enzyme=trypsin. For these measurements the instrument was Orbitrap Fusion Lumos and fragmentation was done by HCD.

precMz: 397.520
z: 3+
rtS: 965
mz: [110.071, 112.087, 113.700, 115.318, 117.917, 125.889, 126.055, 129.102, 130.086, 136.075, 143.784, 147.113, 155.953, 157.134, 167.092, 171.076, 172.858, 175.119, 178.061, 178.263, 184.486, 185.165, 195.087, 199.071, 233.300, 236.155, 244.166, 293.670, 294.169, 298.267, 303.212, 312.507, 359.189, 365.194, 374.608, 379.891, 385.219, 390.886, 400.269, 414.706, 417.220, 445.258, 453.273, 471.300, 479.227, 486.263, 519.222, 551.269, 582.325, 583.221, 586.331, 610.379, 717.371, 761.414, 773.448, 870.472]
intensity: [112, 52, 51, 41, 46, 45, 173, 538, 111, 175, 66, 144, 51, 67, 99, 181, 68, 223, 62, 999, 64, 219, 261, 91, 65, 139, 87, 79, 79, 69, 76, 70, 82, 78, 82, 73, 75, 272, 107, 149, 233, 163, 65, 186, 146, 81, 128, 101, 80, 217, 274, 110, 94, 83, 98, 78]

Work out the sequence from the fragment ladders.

Precursor m/z = 397.520, charge = 3+, neutral mass = 1189.538 Da.

y fragments, read from the C-terminus, starting with one water and one proton (19.018):
y1 147.113: +128.095 = K
y2 244.166: +97.053 = P
y3 400.269: +156.103 = R
y4 471.300: +71.031 = A
y5 586.331: +115.031 = D
y6 717.371: +131.040 = M
From the last y ion to the intact peptide (MH+): 473.17 = a gap, not read here

Result: [473.17]MDARPK, incomplete where a mass is shown.

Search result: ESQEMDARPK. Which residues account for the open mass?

473.17 Da is ESQE, whose residues add up to 473.176.
Calculated mass 1189.540 Da; observed 1189.538 Da.

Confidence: 99%
Peak identities: R-NH3 immonium 112.087; y1-H2O 129.102; y1-NH3 130.086; y1 147.113; b2-H2O 199.071; y4(2+) 236.155; y2 244.166; y5(2+) 293.670; y6(2+) 359.189; y3 400.269; y7-H2O(2+) 414.706; y4 471.300; y8-NH3(2+) 479.227; y5 586.331; y6 717.371